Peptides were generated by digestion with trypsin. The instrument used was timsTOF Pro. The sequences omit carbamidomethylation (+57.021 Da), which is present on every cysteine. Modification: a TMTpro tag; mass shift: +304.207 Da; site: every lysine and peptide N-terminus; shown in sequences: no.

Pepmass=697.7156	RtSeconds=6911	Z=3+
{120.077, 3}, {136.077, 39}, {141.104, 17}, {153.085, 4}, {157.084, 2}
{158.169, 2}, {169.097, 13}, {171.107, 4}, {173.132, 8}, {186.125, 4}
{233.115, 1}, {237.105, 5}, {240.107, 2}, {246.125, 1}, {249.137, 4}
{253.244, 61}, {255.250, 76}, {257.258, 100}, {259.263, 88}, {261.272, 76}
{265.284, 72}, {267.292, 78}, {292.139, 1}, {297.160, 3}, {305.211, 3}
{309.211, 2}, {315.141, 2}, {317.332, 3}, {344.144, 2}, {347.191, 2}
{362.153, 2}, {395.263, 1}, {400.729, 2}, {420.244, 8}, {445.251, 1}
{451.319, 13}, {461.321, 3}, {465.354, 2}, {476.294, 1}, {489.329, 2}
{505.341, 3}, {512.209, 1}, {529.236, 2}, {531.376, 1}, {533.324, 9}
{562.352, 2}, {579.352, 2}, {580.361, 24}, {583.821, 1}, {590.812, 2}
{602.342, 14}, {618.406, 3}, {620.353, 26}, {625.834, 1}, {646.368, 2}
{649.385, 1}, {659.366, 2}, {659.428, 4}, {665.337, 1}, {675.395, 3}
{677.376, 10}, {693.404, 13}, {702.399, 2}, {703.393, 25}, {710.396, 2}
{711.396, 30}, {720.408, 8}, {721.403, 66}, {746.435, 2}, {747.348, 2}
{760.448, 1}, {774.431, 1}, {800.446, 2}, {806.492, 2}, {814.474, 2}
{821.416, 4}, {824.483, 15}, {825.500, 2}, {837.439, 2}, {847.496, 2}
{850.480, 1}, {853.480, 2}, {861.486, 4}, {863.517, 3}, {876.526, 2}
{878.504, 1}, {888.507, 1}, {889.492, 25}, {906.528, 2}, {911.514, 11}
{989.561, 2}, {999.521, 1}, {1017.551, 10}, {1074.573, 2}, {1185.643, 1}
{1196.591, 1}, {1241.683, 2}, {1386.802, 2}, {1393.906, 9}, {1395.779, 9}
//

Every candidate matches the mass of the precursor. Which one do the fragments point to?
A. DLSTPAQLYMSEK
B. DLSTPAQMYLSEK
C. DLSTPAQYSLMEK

C; DLSTPAQYSLMEK.

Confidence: high, 99%
Marked peaks:
136.077: Imm-Y
305.211: intact tag
420.244: b1
451.319: y1
533.324: b2
562.352: y2-H2O
580.361: y2
602.342: b3-H2O
620.353: b3
693.404: a4
703.393: b4-H2O
711.396: y3
721.403: b4
800.446: b5-H2O
824.483: y4
889.492: b6
911.514: y5
989.561: a7
1017.551: b7
1074.573: y6